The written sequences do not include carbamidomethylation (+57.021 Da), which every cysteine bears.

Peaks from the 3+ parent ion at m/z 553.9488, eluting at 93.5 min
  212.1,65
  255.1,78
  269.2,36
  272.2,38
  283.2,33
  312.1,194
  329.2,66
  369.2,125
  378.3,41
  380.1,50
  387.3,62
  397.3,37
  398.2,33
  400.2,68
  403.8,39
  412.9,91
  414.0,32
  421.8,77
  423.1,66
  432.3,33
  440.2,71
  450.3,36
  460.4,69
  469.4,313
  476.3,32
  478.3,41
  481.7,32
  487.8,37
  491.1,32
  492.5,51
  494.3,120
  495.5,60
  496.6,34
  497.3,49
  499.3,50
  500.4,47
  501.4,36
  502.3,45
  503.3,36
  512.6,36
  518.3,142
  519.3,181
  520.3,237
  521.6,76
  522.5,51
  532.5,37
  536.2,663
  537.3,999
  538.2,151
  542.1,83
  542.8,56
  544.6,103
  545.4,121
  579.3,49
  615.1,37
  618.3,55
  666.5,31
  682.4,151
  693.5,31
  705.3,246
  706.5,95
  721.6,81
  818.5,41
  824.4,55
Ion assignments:
| m/z | ion |
|---|---|
| 432.3 | y_3 +EQR |
| 618.3 | y_5 +DA |
| 705.3 | y_6 +S |
| 818.5 | y_7 +I |
| 329.2 | b_3 +QIS |
| 400.2 | b_4 +A |
| 499.3 | b_5 +V |
| 312.1 | b_3-17 |
| 369.2 | b_7-18^2 |
| 412.9 | b_8-18^2 |
| 469.4 | b_9-18^2 |
| 706.5 | y_6 isotope |
Likeliest peptide: QISAVQQSISDAEQR
Reliability: probable
Mods: none | Chemical formula: C67H114N22O27 | Calculated monoisotopic mass: 1658.8224 Da | Error: +1.3 ppm | Explained intensity: 22% | Cleavages seen: 7 of 14 | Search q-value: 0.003

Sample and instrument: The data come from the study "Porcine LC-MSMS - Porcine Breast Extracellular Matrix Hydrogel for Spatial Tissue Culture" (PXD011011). Source species: Sus scrofa domesticus. Proteomic characterisation of the extracellular matrix extracted from decellularised porcine breast fatty tissue, used to make hydrogels and porous scaffolds for spatial culture of human breast cells. Decellularisation with detergents (conventional method versus a modified method) was followed by protein extraction with a urea/thiourea gradient and LC-MS/MS identification. Recorded for this sample: material: decellularized breast fatty tissue extracellular matrix. Digestion was done with trypsin. Note that the instrument was LTQ Orbitrap Elite. MS2 resolution: low (0.5 m/z tolerance).